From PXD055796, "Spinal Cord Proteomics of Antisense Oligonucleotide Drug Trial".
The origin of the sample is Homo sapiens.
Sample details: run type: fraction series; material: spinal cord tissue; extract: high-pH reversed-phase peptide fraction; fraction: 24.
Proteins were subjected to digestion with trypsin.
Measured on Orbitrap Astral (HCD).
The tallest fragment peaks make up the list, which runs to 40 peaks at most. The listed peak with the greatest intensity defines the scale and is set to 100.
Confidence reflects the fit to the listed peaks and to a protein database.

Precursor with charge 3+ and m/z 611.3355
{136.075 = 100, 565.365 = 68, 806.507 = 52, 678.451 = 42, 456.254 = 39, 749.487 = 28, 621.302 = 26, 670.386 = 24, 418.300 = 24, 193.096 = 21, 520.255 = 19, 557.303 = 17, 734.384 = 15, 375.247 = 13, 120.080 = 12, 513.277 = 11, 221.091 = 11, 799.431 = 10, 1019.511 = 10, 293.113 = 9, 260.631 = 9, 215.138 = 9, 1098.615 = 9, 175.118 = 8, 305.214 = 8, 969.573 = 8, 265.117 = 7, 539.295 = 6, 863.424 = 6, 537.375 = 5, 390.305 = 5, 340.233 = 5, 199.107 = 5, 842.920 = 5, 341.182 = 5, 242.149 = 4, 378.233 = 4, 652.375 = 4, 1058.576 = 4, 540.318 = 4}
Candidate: [TMTpro]-LFLAGYELTPTM[Oxidation]R
Certainty: 99%
Molecular formula: C78[13C]7H135N17[15N]2O23S
Cleavages seen: 10 of 12
Protein: Vacuolar protein sorting-associated protein 26B (VPS26B, Q4G0F5)
Taxon: Homo sapiens
Order not shown by the fragments: P10-M12
Ions assigned:
{136.075 = 100 imm Y, 565.365 = 68 b2, 806.507 = 52 b5, 678.451 = 42 b3, 456.254 = 39 y4-CH4SO, 749.487 = 28 b4, 621.302 = 26 y5, 670.386 = 24 y6-CH4SO, 418.300 = 24 b1, 193.096 = 21 int. GY-CO, 520.255 = 19 y4, 557.303 = 17 y5-CH4SO, 734.384 = 15 y6, 375.247 = 13 none, 120.080 = 12 imm F, 513.277 = 11 none, 221.091 = 11 int. GY, 799.431 = 10 y7-CH4SO, 1019.511 = 10 y9-CH4SO, 293.113 = 9 int. YE, 260.631 = 9 y4++, 215.138 = 9 int. LT, 1098.615 = 9 b7, 175.118 = 8 y1, 305.214 = 8 cleaved tag, 969.573 = 8 b6, 265.117 = 7 int. YE-CO, 539.295 = 6 none, 863.424 = 6 y7, 537.375 = 5 a2, 390.305 = 5 a1, 340.233 = 5 none, 199.107 = 5 int. TP, 842.920 = 5 none, 341.182 = 5 none, 242.149 = 4 int. LAG, 378.233 = 4 none, 652.375 = 4 none, 1058.576 = 4 none, 540.318 = 4 none}